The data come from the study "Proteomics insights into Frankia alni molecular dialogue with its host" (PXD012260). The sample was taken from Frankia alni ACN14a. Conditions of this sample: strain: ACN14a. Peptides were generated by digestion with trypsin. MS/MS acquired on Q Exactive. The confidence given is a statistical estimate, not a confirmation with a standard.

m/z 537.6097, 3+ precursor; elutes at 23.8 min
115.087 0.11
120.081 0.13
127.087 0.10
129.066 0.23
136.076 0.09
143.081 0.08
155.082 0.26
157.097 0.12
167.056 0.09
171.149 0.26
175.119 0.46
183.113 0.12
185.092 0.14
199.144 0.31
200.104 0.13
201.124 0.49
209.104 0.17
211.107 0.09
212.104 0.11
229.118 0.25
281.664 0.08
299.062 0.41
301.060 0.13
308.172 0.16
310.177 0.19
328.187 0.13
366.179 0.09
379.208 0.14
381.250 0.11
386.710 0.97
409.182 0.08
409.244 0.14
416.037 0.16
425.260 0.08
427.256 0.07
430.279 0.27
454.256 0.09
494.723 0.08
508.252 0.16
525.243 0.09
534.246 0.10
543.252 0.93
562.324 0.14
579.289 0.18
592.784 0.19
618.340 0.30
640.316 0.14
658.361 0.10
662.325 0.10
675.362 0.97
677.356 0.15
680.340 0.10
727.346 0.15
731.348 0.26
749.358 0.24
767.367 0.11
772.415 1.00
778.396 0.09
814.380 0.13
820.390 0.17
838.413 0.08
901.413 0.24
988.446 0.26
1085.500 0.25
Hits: {"EVVVVPSSSSGEAAHR": "very high, 99%"}
Error: +0.8 ppm | Taxon: Frankia alni
Peaks accounted for:
| m/z | ion |
|---|---|
| 175.119 | y1 |
| 454.256 | y4 |
| 640.316 | y6 |
| 727.346 | y7 |
| 814.380 | y8 |
| 901.413 | y9 |
| 988.446 | y10 |
| 494.723 | y10++ |
| 1085.500 | y11 |
| 543.252 | y11++ |
| 592.784 | y12++ |
| 229.118 | b2 |
| 328.187 | b3 |
| 427.256 | b4 |
| 534.246 | y11-H2O++ |
| 211.107 | b2-H2O |
| 310.177 | b3-H2O |
| 409.244 | b4-H2O |
| 201.124 | a2 |
| 409.182 | EAAH internal |